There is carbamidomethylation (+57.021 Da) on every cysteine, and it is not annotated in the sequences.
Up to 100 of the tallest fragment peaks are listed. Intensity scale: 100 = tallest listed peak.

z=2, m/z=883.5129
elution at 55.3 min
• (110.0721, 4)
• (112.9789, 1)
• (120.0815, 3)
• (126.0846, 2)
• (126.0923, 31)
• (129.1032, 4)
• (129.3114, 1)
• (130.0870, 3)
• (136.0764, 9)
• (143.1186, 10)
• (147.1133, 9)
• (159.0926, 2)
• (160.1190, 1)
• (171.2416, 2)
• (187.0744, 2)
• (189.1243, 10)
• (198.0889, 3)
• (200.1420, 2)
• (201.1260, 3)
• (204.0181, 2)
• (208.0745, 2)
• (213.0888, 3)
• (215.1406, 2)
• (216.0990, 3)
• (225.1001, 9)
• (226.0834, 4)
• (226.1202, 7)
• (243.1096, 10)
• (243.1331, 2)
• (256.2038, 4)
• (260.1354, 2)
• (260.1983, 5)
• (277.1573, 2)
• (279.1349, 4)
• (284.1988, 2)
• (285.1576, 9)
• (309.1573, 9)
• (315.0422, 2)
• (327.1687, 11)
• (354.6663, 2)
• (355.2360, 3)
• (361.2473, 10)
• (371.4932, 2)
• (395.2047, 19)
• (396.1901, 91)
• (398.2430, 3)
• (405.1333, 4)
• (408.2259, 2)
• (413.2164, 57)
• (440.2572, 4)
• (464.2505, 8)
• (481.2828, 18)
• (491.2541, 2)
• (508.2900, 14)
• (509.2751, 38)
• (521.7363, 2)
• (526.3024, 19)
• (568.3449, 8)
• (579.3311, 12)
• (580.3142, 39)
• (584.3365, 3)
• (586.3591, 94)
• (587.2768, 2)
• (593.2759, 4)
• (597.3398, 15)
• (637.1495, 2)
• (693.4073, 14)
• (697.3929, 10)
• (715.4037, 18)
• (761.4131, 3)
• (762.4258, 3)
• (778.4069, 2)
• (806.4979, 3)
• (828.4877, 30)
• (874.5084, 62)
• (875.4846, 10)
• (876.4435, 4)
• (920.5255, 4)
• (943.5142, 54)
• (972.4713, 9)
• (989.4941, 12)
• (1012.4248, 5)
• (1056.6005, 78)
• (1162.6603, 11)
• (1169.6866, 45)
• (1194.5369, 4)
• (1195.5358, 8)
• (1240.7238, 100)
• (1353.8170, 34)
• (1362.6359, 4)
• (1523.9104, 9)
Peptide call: QNK(+42.01)IAILDIEPQTLK
Certainty: 99%
Mods: acetylation on K3
Mass error: +7.2 ppm
Cleavages seen: 12 of 14
Order not fixed by the main ion series: Q1-N2, P11-Q12
Peak assignments:
mz,ion
126.09,immonium K(ac)-NH3
129.10,y1-H2O
130.09,y1-NH3
143.12,immonium K(ac)
147.11,y1
215.14,int. TL
225.10,b2-H2O
226.08,b2-NH3
226.12,int. PQ
243.11,b2
243.13,int. IE
256.20,int. K(+42.01)I-CO
260.20,y2
284.20,int. K(+42.01)I
285.16,int. NK(+42.01)
309.16,int. PQT-H2O
327.17,int. PQT
355.24,int. K(+42.01)IA
361.25,y3
395.20,b3-H2O
396.19,b3-NH3
398.24,int. NK(+42.01)I
413.22,b3
508.29,b4-H2O
509.28,b4-NH3
526.30,b4
568.34,y5-H2O
579.33,b5-H2O
580.31,b5-NH3
586.36,y5
597.34,b5
697.39,y6-H2O
715.40,y6
828.49,y7
874.51,precursor-H2O(2+)
920.53,b8-H2O
943.51,y8
1056.60,y9
1162.66,b10-H2O
1169.69,y10
1240.72,y11
1353.82,y12
1523.91,y13

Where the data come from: Sample: Homo sapiens. Proteolysis was carried out with trypsin. The peptide ions were fragmented by HCD.